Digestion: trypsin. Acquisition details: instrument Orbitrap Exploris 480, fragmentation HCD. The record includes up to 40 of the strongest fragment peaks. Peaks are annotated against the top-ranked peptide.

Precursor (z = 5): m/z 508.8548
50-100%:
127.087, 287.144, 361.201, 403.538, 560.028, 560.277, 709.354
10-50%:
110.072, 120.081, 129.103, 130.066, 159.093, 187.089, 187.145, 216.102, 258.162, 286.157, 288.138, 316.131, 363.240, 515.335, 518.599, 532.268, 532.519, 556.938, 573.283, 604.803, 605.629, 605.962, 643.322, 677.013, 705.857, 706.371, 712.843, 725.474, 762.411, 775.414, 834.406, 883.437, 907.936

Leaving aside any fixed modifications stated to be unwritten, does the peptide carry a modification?
No modification to report.

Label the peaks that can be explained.
361.201 y2 +WR
573.283 y4 +PD
287.144 y4++
604.803 y10++
403.538 y10+++
712.843 y12++ +TD
834.406 y14++ +DK
907.936 y15++ +F
605.629 y15+++
643.322 y16+++ +L
677.013 y17+++ +T
709.354 y18+++ +P
286.157 b2 +VW
258.162 a2
288.138 int(WE-CO)
316.131 int(WE)
110.072 imm H
120.081 imm F
159.093 imm W
605.962 y15+++ iso1

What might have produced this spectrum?
1. VWEPTLFDKTDSRPTGHPDWR, probability 0.99

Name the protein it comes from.
phosphoenolpyruvate carboxykinase (ATP) (C3Y92_12355, A0A4P6HLF3, Solidesulfovibrio carbinolicus), residues 314 to 334.

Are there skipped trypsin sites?
1 missed, following K9.

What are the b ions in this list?
b2.